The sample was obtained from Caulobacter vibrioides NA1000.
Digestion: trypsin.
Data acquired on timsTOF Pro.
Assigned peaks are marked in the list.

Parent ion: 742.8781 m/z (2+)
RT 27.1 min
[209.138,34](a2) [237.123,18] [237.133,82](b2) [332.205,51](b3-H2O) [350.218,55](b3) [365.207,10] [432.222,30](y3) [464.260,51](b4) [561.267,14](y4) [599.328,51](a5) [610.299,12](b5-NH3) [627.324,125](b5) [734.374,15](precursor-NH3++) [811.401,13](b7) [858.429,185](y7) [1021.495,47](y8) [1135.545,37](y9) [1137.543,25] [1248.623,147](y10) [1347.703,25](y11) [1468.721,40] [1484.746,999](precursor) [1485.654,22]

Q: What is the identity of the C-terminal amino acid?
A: The residue is arginine (R).

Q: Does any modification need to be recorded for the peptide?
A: None to report.

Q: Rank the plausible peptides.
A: {"HVLNYPSIEQER": "99%"}

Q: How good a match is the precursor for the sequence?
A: The error is -0.2 ppm relative to the theoretical m/z of 742.8782.

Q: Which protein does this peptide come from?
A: MoxR-like ATPase (CCNA_00601, A0A0H3C7C5), residues 177 to 188.